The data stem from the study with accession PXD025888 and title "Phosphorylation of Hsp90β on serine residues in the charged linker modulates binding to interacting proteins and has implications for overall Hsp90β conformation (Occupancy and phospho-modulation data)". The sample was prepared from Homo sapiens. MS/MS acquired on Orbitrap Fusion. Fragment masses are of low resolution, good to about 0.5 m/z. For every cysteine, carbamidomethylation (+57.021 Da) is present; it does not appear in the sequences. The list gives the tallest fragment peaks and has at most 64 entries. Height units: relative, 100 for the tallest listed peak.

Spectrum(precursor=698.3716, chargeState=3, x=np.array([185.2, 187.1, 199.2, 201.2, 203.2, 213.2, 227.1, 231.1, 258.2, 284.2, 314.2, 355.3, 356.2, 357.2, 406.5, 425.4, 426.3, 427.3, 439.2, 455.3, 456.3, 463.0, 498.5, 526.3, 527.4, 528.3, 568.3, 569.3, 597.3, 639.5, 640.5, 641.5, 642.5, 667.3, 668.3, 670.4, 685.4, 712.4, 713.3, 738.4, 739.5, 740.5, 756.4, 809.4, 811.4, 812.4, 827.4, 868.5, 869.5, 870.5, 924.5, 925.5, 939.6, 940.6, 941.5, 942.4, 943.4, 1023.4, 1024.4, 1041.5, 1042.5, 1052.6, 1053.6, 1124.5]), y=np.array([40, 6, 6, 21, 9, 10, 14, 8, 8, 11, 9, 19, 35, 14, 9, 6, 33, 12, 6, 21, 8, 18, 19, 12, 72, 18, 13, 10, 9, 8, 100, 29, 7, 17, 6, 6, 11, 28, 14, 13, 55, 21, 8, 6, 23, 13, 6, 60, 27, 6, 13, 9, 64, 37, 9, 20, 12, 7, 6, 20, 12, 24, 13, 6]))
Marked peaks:
- y1+, 185.2
- a2+, 203.2
- b2+, 231.1
- y2+, 284.2
- y3+, 355.3
- y4+, 426.3
- y4+ isotope, 427.3
- b4-H2O+, 439.2
- y5+, 527.4
- y5+ isotope, 528.3
- b5-H2O+, 568.3
- y6+, 640.5
- y6+ isotope, 641.5
- b6-H2O+, 667.3
- b6-H2O+ isotope, 668.3
- b6+, 685.4
- b7-H2O+, 738.4
- y7+, 739.5
- y7+ isotope, 740.5
- b7+, 756.4
- b8-H2O+, 809.4
- b8+, 827.4
- y8+, 868.5
- y8+ isotope, 869.5
- b9-H2O+, 924.5
- b9-H2O+ isotope, 925.5
- y9+, 939.6
- y9+ isotope, 940.6
- b9+, 942.4
- b9+ isotope, 943.4
- b10-H2O+, 1023.4
- b10+, 1041.5
- b10+ isotope, 1042.5
- y10+, 1052.6
- y10+ isotope, 1053.6
Match: ETPEEVAADVLAEVITAAVR[+10.0083] [99%]
Modified residues: a heavy SILAC label on R20 | Formula: C84[13C]6H151N19[15N]4O33 | Calculated monoisotopic mass: 2092.0927 Da | Backbone bonds with an ion: 15 of 19 | From protein: A-kinase anchor protein 8 (AKAP8, O43823) | Residues: 568-587